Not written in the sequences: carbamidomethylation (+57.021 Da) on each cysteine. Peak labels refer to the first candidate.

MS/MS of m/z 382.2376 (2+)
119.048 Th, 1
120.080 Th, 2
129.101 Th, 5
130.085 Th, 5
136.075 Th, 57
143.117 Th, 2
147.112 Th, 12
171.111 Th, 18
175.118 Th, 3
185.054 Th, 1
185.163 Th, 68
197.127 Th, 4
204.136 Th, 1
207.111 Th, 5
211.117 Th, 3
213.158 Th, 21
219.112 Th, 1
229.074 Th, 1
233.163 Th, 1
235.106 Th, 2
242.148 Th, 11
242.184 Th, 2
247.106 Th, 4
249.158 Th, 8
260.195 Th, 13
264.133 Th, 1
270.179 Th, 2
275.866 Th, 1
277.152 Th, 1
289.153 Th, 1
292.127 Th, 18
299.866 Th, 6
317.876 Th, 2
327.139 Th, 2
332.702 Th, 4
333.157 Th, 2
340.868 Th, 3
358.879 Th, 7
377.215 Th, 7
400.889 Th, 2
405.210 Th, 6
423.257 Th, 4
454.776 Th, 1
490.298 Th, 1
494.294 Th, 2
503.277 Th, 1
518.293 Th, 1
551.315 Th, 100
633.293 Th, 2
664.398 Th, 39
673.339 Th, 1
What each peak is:
- 129.101: y1-H2O
- 130.085: y1-NH3
- 136.075: imm Y
- 143.117: LG-CO internal
- 147.112: y1
- 171.111: LG internal
- 185.163: a2
- 207.111: AY-CO internal
- 213.158: b2
- 235.106: AY internal
- 242.148: LGA internal
- 242.184: a3
- 249.158: YI-CO internal
- 260.195: y2
- 270.179: b3
- 277.152: YI internal
- 292.127: GAY internal
- 332.702: y6²⁺
- 405.210: LGAY internal
- 423.257: y3
- 494.294: y4
- 551.315: y5
- 664.398: y6
Top hit: VLGAYIK
Confidence in the match: 0.99
Modified residues: none
Calculated mass: 762.4640 Da
Error: -4.4 ppm
Backbone bonds with an ion: 6 of 6
Precursor neutral mass: 762.461 Da
Order taken from the database: none

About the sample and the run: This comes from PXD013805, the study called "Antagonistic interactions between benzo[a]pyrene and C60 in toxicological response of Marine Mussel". Biological source: Mytilus galloprovincialis. For digestion, trypsin was used. Measurements were performed with LTQ Orbitrap Velos as the instrument.